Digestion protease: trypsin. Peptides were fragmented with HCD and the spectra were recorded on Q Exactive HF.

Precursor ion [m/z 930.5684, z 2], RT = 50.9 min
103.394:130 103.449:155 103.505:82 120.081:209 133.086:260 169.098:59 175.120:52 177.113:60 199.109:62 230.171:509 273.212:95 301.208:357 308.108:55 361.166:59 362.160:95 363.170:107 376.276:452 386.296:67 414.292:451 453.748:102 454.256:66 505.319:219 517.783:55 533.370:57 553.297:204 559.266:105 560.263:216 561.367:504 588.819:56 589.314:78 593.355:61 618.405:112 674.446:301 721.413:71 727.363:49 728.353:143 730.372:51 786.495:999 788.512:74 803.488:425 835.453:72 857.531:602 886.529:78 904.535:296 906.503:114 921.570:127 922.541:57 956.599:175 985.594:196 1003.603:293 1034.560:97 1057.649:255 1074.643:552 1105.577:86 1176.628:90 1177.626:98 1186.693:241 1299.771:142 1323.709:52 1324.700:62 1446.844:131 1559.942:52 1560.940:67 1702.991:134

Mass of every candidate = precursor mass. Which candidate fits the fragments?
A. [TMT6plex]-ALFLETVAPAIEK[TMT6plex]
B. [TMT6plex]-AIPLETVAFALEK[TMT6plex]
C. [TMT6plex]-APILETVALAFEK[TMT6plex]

A
b and y ions with a match: 19 for A, 7 for B and 4 for C.

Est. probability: 0.99
Matched peaks:
m/z 120.081: immonium F
m/z 169.098: int. AP
m/z 230.171: whole tag
m/z 273.212: a1
m/z 301.208: b1
m/z 376.276: y1
m/z 386.296: a2
m/z 414.292: b2
m/z 505.319: y2
m/z 533.370: a3
m/z 561.367: b3
m/z 618.405: y3
m/z 674.446: b4
m/z 786.495: y5
m/z 803.488: b5
m/z 857.531: y6
m/z 886.529: b6-H2O
m/z 904.535: b6
m/z 921.570: parent-H2O++
m/z 956.599: y7
m/z 985.594: b7-H2O
m/z 1003.603: b7
m/z 1057.649: y8
m/z 1074.643: b8
m/z 1186.693: y9
m/z 1299.771: y10
m/z 1446.844: y11
m/z 1559.942: y12
m/z 1560.940: y12 isotope